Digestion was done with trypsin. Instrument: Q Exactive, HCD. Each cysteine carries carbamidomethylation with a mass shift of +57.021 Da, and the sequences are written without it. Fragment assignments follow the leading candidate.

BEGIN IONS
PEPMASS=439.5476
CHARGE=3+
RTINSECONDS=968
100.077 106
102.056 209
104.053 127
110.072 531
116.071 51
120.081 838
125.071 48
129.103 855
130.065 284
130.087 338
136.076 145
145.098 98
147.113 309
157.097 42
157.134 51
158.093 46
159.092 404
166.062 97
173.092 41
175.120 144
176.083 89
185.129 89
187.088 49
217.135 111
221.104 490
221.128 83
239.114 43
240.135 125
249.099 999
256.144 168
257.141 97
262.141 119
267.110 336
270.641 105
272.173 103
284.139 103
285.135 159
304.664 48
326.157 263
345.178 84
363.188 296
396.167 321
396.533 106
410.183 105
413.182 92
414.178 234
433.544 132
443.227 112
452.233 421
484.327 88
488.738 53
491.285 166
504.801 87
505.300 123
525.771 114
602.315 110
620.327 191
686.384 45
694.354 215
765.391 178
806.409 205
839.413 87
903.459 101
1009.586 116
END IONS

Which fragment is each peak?
| m/z | ion |
|---|---|
| 249.099 | b2-H2O |
| 129.103 | y1-H2O |
| 120.081 | imm(F) |
| 110.072 | imm(H) |
| 452.233 | y7 2+ |
| 159.092 | imm(W) |
| 130.087 | y1-NH3 |
| 267.110 | b2 |
| 396.167 | b3-H2O |
| 147.113 | y1 |
| 363.188 | y3 |
| 414.178 | b3 |
| 102.056 | a1 |
| 806.409 | y6 |
| 620.327 | y5 |
| 256.144 | int PW-CO |
| 491.285 | y4 |
| 285.135 | int HF |
| 433.544 | p-H2O 3+ |
| 262.141 | y2 |
| 525.771 | y8 2+ |
| 443.227 | y7-H2O 2+ |
| 602.315 | y5-H2O |
| 396.533 | y9 3+ |
| 284.139 | int PW |
| 903.459 | y7 |
| 257.141 | int HF-CO |
| 413.182 | int PWE |
| 345.178 | y3-H2O |
| 239.114 | a2 |
| 173.092 | y3-H2O 2+ |

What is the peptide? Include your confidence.
EHFPWEKTDK [99%]